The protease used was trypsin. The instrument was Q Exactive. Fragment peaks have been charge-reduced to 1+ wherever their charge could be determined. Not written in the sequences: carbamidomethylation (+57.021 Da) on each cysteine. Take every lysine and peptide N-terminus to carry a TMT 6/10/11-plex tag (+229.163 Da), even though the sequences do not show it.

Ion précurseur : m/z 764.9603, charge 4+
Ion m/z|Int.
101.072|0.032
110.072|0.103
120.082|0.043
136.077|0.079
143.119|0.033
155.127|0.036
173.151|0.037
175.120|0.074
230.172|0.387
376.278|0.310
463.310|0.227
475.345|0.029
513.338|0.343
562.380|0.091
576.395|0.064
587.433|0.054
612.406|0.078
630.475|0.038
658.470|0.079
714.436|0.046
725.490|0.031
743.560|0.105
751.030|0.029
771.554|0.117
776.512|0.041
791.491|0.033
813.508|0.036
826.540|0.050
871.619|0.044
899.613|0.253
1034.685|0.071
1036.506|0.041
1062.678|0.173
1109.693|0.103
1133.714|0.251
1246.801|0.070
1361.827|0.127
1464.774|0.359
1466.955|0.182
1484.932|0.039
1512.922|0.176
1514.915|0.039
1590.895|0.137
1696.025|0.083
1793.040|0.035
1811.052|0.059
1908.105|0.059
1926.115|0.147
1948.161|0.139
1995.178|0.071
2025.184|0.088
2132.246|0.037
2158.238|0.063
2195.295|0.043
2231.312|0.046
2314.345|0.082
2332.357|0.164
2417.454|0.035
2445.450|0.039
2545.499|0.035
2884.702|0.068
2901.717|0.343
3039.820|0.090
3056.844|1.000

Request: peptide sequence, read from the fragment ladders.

Neutral mass 3055.812 Da (precursor m/z 764.9603, 4+).

y ladder (C-terminus first), start = water + proton (19.018):
y1 376.278: +357.260 = K(+229.16)
y2 513.338: +137.060 = H
y3 612.406: +99.068 = V
y4 725.490: +113.084 = L/I
y5 826.540: +101.050 = T
y? 1109.693: +283.153 = residues left unassigned
y? 1466.955: +357.262 = K(+229.16)
y? 1696.025: +229.070 = a gap (could be D + N, in either order)
y? 1811.052: +115.027 = D
y? 1995.178: +184.126 = a gap (could be A + L/I, in either order)
y? 2158.238: +163.060 = Y
From the final y ion to the full peptide (MH+): 898.58 = residues left unassigned

Beginning at a proton (1.007), read the b ions from the N-terminus:
b1 587.433: +586.426 = K(+229.16) with the terminal +229.16
b2 658.470: +71.037 = A
b3 771.554: +113.084 = L/I
b4 899.613: +128.059 = Q
b5 1062.678: +163.065 = Y
b6 1133.714: +71.036 = A
b7 1246.801: +113.087 = L/I
b8 1361.827: +115.026 = D
b10 1590.895: +229.068 = a gap (could be D + N, in either order)
b11 1948.161: +357.266 = K(+229.16)
b13 2132.246: +184.085 = a gap (could be P + S, in either order)
b14 2231.312: +99.066 = V
b15 2332.357: +101.045 = T
b16 2445.450: +113.093 = L/I
(MH+ - H2O) less the final b ion: 593.36 = residues left unassigned

Result: KALQYALD(229.068 Da)K(184.085 Da)VTLVHK, incomplete where a mass is shown. Read L as L or I.

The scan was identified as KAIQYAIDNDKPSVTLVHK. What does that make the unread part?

ND accounts for the 229.068 gap (calc. 229.070).
PS accounts for the 184.085 gap (calc. 184.085).
Peptide mass: 3055.821 Da (calculated).

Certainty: very strong
Fragment matches: 101.072 immonium Q; 110.072 immonium H; 136.077 immonium Y; 230.172 intact tag; 376.278 y1; 463.310 y6^2; 513.338 y2; 587.433 b1; 612.406 y3; 630.475 a2; 658.470 b2; 725.490 y4; 743.560 a3; 771.554 b3; 791.491 y10^2; 826.540 y5; 871.619 a4; 899.613 b4; 1034.685 a5; 1062.678 b5; 1109.693 y8; 1133.714 b6; 1246.801 b7; 1361.827 b8; 1466.955 y9; 1590.895 b10; 1696.025 y11; 1793.040 y12-18; 1811.052 y12; 1948.161 b11; 1995.178 y14; 2132.246 b13; 2158.238 y15; 2231.312 b14; 2314.345 b15-18; 2332.357 b15; 2417.454 a16; 2445.450 b16; 3056.844 precursor